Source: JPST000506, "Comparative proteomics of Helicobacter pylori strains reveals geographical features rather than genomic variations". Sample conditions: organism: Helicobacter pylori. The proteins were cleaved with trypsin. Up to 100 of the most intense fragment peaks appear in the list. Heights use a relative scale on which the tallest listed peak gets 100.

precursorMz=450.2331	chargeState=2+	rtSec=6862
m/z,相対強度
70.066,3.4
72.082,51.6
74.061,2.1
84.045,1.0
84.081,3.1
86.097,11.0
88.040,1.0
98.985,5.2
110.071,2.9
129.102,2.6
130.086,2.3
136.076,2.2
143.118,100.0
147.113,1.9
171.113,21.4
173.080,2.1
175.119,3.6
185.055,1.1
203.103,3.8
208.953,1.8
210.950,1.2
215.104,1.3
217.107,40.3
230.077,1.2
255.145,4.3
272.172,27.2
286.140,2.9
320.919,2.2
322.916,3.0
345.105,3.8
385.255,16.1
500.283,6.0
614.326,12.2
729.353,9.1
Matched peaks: 175.119 [y1], 272.172 [y2], 385.255 [y3], 500.283 [y4], 614.326 [y5], 729.353 [y6], 171.113 [b2], 286.140 [b3], 255.145 [y2-NH3], 143.118 [a2], 215.104 [int VD], 230.077 [int DN], 345.105 [int DND], 70.066 [immonium P], 72.082 [immonium V], 86.097 [immonium L/I], 88.040 [immonium D]
Sequence: AVDNDIPR, 0.99
Monoisotopic mass: 898.4508 Da; Cleavages seen: 6 of 7; Precursor neutral mass: 898.452 Da